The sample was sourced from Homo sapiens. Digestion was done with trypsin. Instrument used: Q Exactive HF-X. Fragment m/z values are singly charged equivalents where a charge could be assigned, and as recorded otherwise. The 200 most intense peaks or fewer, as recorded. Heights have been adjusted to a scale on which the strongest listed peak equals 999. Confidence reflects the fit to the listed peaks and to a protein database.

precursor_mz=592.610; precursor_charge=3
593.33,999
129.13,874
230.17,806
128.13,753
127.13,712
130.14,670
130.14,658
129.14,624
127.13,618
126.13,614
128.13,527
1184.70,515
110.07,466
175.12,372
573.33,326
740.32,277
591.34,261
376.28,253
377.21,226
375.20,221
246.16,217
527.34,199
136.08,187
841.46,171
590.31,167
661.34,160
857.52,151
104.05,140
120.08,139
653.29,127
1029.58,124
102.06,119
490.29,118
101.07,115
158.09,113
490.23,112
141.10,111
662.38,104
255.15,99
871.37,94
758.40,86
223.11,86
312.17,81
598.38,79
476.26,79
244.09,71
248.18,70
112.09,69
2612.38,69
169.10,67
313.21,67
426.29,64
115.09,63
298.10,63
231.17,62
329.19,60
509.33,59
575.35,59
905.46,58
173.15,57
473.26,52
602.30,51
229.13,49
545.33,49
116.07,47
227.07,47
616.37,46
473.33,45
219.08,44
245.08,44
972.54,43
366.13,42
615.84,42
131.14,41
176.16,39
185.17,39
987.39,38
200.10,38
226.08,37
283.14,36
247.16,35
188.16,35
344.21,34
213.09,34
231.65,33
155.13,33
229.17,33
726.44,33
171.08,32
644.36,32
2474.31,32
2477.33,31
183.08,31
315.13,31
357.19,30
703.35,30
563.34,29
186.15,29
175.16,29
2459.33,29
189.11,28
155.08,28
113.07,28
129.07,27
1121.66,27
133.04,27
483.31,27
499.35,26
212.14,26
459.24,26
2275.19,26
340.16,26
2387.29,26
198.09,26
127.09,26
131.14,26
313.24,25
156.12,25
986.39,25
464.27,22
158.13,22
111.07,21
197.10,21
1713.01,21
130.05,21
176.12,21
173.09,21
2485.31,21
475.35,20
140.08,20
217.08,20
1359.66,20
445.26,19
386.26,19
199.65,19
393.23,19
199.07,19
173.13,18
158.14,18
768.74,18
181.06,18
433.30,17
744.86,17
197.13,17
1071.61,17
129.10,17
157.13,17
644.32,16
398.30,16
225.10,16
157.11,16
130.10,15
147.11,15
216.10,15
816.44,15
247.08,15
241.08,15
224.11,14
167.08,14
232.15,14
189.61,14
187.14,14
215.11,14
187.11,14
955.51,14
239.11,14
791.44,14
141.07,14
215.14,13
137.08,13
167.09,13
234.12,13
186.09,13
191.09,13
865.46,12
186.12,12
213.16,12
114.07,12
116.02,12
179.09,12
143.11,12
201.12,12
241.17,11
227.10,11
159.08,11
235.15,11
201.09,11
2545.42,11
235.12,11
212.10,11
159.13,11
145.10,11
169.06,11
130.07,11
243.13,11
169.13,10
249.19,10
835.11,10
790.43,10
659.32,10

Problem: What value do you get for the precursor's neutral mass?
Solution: By the relation M = (m/z − 1.00728) × 3, M is 1774.808 Da.

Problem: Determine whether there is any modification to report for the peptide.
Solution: Yes: a TMT 6/10/11-plex tag on the N-terminus and oxidation on M1.

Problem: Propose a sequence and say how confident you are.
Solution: (+229.16)-M(+15.99)LTAQDMSYDEAR, 0.99

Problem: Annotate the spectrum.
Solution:
101.07 → imm Q
102.06 → imm E
104.05 → imm M
112.09 → imm R-NH3
126.13 → reporter
127.13 → reporter
127.13 → reporter
128.13 → reporter
128.13 → reporter
129.13 → reporter
129.14 → reporter
130.14 → reporter
130.14 → reporter
131.14 → reporter
131.14 → reporter
136.08 → imm Y
137.08 → imm Y M+1
157.11 → y1-H2O
158.09 → y1-NH3
175.12 → y1
176.12 → y1 M+1
229.13 → y2-NH3
230.17 → cleaved tag
231.17 → cleaved tag M+1
246.16 → y2
247.16 → y2 M+1
315.13 → int. AQD
357.19 → y3-H2O
366.13 → int. SYD
375.20 → y3
377.21 → b1
426.29 → b2-CH4SO
490.23 → y4
490.29 → b2
527.34 → b3-CH4SO
563.34 → a3
573.33 → b3-H2O
598.38 → b4-CH4SO
644.36 → b4-H2O
653.29 → y5
662.38 → b4
726.44 → b5-CH4SO
740.32 → y6
790.43 → b5
841.46 → b6-CH4SO
871.37 → y7
905.46 → b6
986.39 → y8

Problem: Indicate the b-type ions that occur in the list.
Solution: b1, b2, b4, b5 and b6.

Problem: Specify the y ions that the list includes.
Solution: y1, y2, y3, y4, y5, y6, y7 and y8.

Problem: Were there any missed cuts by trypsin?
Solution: Missed sites: 0.